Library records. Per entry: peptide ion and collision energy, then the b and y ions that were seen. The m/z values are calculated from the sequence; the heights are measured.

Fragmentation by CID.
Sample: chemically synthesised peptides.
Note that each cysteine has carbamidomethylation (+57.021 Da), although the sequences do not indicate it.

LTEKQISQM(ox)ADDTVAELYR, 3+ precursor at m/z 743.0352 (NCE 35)
215.139	1	b(2)
226.137	1	y(3)^2+
326.177	1	y(5)^2+
338.182	13	y(2)
344.182	1	b(3)
357.213	1	b(6)^2+
426.235	1	y(7)^2+
451.266	17	y(3)
464.759	2	b(8)^2+
472.277	4	b(4)
483.748	1	y(8)^2+
538.276	12	b(9)^2+
541.262	1	y(9)^2+
573.795	12	b(10)^2+
576.780	1	y(10)^2+
580.309	27	y(4)
600.335	6	b(5)
631.308	22	b(11)^2+
650.298	12	y(11)^2+
651.346	100	y(5)
688.822	22	b(12)^2+
713.419	32	b(6)
714.327	23	y(12)^2+
750.414	26	y(6)
757.843	16	y(13)^2+
788.880	48	b(14)^2+
800.451	10	b(7)
814.385	3	y(14)^2+
851.462	16	y(7)
888.920	13	b(16)^2+
928.510	11	b(8)
942.462	5	y(16)^2+
966.489	15	y(8)
1026.993	12	b(18)^2+
1075.545	2	b(9)
1081.516	19	y(9)
1146.582	1	b(10)
1152.553	9	y(10)
1261.609	2	b(11)
1299.589	4	y(11)
1376.636	1	b(12)
1427.647	1	y(12)

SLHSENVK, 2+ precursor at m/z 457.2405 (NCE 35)
147.113	1	y(1)
201.123	2	b(2)
213.111	1	b(4)^2+
245.137	1	y(4)^2+
246.181	1	y(2)
334.654	1	b(6)^2+
338.182	8	b(3)
357.182	100	y(6)^2+
360.224	2	y(3)
384.188	1	b(7)^2+
413.725	4	y(7)^2+
425.214	3	b(4)
489.267	2	y(4)
554.257	1	b(5)
576.299	23	y(5)
668.300	1	b(6)
713.358	15	y(6)
767.368	5	b(7)
826.442	1	y(7)

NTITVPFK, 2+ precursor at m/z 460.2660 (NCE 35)
147.113	1	y(1)
216.098	40	b(2)
294.181	1	y(2)
296.179	1	y(5)^2+
329.182	27	b(3)
352.721	3	y(6)^2+
391.234	9	y(3)
403.245	6	y(7)^2+
430.230	8	b(4)
490.302	10	y(4)
529.298	2	b(5)
591.350	87	y(5)
626.351	1	b(6)
704.434	100	y(6)
773.419	1	b(7)
805.482	1	y(7)

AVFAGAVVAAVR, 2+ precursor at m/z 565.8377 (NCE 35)
171.113	3	b(2)
175.119	9	y(1)
274.187	27	y(2)
307.703	1	y(6)^2+
318.181	24	b(3)
343.221	1	y(7)^2+
345.224	60	y(3)
389.218	34	b(4)
407.251	1	y(9)^2+
416.262	62	y(4)
446.240	21	b(5)
480.785	100	y(10)^2+
515.330	78	y(5)
517.277	42	b(6)
530.319	3	y(11)^2+
614.398	57	y(6)
616.345	57	b(7)
685.436	23	y(7)
715.414	43	b(8)
742.457	90	y(8)
786.451	49	b(9)
813.494	30	y(9)
857.488	25	b(10)
956.556	18	b(11)
960.562	31	y(10)

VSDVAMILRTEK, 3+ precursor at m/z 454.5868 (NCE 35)
147.113	1	y(1)
187.108	10	b(2)
189.105	1	y(3)^2+
267.156	1	y(4)^2+
276.155	1	y(2)
302.135	3	b(3)
323.698	1	y(5)^2+
377.203	1	y(3)
380.240	1	y(6)^2+
401.203	3	b(4)
445.760	8	y(7)^2+
472.240	1	b(5)
481.279	14	y(8)^2+
493.279	1	b(9)^2+
530.813	20	y(9)^2+
533.304	2	y(4)
543.802	1	b(10)^2+
588.326	100	y(10)^2+
603.281	2	b(6)
608.324	2	b(11)^2+
631.842	83	y(11)^2+
646.388	1	y(5)
716.365	1	b(7)
759.472	1	y(6)
829.449	1	b(8)
890.513	1	y(7)
961.550	1	y(8)
985.550	1	b(9)

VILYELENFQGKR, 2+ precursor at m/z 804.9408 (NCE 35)
303.214	3	y(2)
326.244	9	b(3)
360.235	12	y(3)
375.206	1	y(6)^2+
439.728	1	y(7)^2+
488.294	11	y(4)
489.307	4	b(4)
496.270	6	y(8)^2+
560.791	7	y(9)^2+
618.350	10	b(5)
635.362	18	y(5)
642.323	41	y(10)^2+
698.865	100	y(11)^2+
717.885	1	b(12)^2+
731.434	6	b(6)
749.405	50	y(6)
755.407	14	y(12)^2+
860.476	8	b(7)
878.448	56	y(7)
974.519	11	b(8)
991.532	60	y(8)
1120.575	46	y(9)
1121.588	28	b(9)
1249.646	3	b(10)
1283.638	32	y(10)
1306.668	1	b(11)
1396.722	17	y(11)
1434.763	1	b(12)
1509.806	1	y(12)

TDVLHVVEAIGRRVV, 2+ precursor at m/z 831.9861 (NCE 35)
316.150	1	b(3)
373.256	2	y(3)
429.234	1	b(4)
447.240	1	b(8)^2+
450.275	1	y(8)^2+
529.357	1	y(4)
539.301	1	b(10)^2+
549.343	1	y(10)^2+
566.293	4	b(5)
586.378	1	y(5)
617.873	4	y(11)^2+
645.862	1	b(12)^2+
665.362	7	b(6)
674.415	10	y(12)^2+
699.462	1	y(6)
723.912	100	b(13)^2+
723.949	100	y(13)^2+
764.430	6	b(7)
770.500	12	y(7)
773.447	12	b(14)^2+
781.462	6	y(14)^2+
893.473	5	b(8)
899.542	1	y(8)
964.510	3	b(9)
998.611	2	y(9)
1077.594	1	b(10)
1097.679	1	y(10)
1134.615	1	b(11)
1234.738	1	y(11)
1290.716	1	b(12)
1347.822	1	y(12)
1446.818	1	b(13)
1446.890	1	y(13)